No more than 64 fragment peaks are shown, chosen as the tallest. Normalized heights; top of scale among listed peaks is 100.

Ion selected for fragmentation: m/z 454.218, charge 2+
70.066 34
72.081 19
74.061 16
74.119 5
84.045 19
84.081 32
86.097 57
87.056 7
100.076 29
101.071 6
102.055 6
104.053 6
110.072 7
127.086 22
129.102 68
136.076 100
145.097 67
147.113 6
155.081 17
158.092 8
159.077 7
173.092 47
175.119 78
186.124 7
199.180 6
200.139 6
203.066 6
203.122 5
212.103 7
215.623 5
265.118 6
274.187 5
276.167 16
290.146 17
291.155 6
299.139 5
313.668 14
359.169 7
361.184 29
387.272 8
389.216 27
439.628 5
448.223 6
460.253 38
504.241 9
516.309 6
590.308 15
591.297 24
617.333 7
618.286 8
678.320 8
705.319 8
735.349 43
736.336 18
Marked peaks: 72.081 -> immonium V, 74.061 -> immonium T, 104.053 -> immonium M, 145.097 -> a2, 155.081 -> b2-H2O, 158.092 -> y1-NH3, 159.077 -> internal-TG, 173.092 -> b2, 175.119 -> y1, 212.103 -> b3-H2O, 290.146 -> y2, 299.139 -> b4-H2O, 359.169 -> y7-H2O(2+), 361.184 -> y3, 460.253 -> y4, 591.297 -> y5, 618.286 -> b7, 678.320 -> y6, 735.349 -> y7
Proposed peptide: ATGSMVADR
ID confidence: 99%
Modified residues: none
Molecular formula: C35H62N12O14S
Calculated mass: 906.4229 Da
Matched intensity: 43%
Cleavages seen: 7 of 8
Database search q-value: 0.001
Protein: Large ribosomal subunit assembly factor BipA (typA, Q0RCR8)
Location: 490-498
Taxon: Frankia alni
Observed mass: 906.421 Da
Residues whose order the peaks leave open: A1-T2

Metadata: The sample was prepared from Frankia alni. Recorded for this sample: strain: ACN14a. Cleavage enzyme: trypsin. The mass spectrometer used for acquisition was Q Exactive HF.